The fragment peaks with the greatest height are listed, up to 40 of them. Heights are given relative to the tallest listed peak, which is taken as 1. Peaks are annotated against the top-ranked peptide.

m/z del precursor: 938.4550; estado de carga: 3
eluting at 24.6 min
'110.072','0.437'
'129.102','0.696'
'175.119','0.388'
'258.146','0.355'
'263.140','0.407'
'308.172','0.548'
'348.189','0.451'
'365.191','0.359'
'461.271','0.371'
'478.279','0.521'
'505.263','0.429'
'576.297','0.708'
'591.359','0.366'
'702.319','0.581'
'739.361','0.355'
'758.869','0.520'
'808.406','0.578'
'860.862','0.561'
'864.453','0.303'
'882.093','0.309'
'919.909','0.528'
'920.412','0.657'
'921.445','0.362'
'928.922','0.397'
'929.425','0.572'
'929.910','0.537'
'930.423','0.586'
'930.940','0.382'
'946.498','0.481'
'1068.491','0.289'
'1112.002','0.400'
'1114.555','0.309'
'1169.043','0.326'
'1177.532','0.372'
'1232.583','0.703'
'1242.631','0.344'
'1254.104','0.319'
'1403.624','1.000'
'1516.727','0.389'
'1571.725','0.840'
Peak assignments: 1403.624 (y13); 1571.725 (y15); 129.102 (y1-H2O); 702.319 (y13++); 308.172 (b3); 478.279 (b5); 110.072 (immonium H); 505.263 (y4); 1112.002 (y21++); 1177.532 (y11); 591.359 (b6); 365.191 (b4); 258.146 (y2-NH3); 1242.631 (b12); 1114.555 (b11); 864.453 (b9); 1068.491 (y20++)
Peptide matches:
#1 LGHGLLSGEYSKPAPESGDGEQVTEQK (prob. 90%)
Mods: none | Molecular formula: C120H189N33O45 | Calculated monoisotopic mass: 2812.3515 Da | Mass error: -3.0 ppm | From protein: Ubiquitin carboxyl-terminal hydrolase (USP5, F1N3P2) | Taxon: Bos taurus | Precursor neutral mass: 2812.343 Da

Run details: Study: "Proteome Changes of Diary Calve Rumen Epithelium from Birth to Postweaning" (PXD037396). Species sampled: Bos taurus. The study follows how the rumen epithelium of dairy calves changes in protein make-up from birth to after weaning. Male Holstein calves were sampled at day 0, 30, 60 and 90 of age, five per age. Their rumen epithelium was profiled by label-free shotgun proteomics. Sample conditions: strain: Holstein; material: rumen epithelium. Protease for the digest: trypsin. Acquisition: HCD on Q Exactive HF.